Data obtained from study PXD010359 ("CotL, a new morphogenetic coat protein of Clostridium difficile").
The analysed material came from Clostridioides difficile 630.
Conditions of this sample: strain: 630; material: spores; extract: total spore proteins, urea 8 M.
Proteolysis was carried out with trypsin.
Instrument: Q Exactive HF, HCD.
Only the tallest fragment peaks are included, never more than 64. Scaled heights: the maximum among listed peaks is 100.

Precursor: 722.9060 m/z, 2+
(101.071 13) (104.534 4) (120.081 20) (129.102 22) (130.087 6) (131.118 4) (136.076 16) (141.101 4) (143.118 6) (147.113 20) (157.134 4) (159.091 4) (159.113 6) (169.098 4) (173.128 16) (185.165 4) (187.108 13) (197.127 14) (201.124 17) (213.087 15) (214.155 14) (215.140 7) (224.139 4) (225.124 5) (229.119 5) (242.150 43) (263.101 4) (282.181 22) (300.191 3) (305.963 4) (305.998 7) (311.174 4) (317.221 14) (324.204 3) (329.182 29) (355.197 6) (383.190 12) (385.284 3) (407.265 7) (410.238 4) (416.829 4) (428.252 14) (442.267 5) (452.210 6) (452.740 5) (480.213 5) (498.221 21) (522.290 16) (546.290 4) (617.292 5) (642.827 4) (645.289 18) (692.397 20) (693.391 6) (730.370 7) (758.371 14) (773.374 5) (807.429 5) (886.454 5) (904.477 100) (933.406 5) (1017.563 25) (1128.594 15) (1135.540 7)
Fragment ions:
147.11	y1
407.27	y3
522.29	y4
692.40	y6
807.43	y7
904.48	y8
452.74	y8(2+)
1017.56	y9
187.11	b2
300.19	b3
428.25	b4
129.10	y1-H2O
130.09	y1-NH3
1128.59	y10-NH3
169.10	b2-H2O
282.18	b3-H2O
410.24	b4-H2O
159.11	a2
173.13	int SI-CO
201.12	int SI
213.09	int PD
214.16	int IQ-CO
229.12	int ID
242.15	int IQ
263.10	int DF
311.17	int SIQ-H2O
329.18	int SIQ
383.19	int LPDG
442.27	int SIQL
498.22	int PDGID
645.29	int PDGIDF
101.07	immonium Q
120.08	immonium F
Rank 1: VSIQLPDGIDFIK (confident)
PTMs: none; Elemental formula: C67H109N15O20; Calculated mass: 1443.7973 Da; Mass error: +0.1 ppm; Matched intensity: 74%; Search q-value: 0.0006; Protein match: DUF2344 domain-containing protein (CD630_11590, Q18B17); Taxon: Clostridioides difficile; Order not fixed by the main ion series: V1-S2, G8-I9, F11-I12